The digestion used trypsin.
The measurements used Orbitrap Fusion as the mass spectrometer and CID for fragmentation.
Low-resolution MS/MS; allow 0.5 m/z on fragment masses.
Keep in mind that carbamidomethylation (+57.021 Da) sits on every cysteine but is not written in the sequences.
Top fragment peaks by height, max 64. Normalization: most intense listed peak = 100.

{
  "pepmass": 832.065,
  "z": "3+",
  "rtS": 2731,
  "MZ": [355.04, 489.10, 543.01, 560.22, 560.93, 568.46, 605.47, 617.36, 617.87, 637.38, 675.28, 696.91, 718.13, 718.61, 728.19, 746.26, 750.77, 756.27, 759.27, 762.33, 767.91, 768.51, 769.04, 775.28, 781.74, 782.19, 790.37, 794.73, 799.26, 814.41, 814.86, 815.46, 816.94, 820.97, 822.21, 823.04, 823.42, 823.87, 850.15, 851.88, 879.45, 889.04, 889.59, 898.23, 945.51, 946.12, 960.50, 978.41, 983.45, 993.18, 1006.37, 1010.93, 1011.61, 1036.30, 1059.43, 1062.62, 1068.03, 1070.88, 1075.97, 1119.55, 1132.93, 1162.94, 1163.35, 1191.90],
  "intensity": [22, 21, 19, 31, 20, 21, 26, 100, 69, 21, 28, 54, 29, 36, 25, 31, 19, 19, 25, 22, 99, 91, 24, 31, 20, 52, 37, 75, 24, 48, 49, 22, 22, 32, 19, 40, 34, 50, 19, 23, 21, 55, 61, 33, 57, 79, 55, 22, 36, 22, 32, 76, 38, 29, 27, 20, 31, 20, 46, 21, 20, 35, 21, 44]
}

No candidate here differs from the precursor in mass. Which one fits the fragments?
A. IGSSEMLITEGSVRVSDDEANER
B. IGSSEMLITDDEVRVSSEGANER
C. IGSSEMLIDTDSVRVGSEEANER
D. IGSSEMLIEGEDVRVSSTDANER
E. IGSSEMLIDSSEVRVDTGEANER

Pick D, IGSSEMLIEGEDVRVSSTDANER. Compare the matched b and y ions: 11 for A, 12 for B, 11 for C, 17 for D and 12 for E.

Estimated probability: 0.99
Matched peaks:
489.10 y4
879.45 y8
978.41 y9
617.36 y11²⁺
675.28 y12²⁺
767.91 y14²⁺
889.04 y16²⁺
945.51 y17²⁺
1010.93 y18²⁺
1075.97 y19²⁺
1162.94 y21²⁺
794.73 y22³⁺
960.50 b9
851.88 b16²⁺
946.12 b18²⁺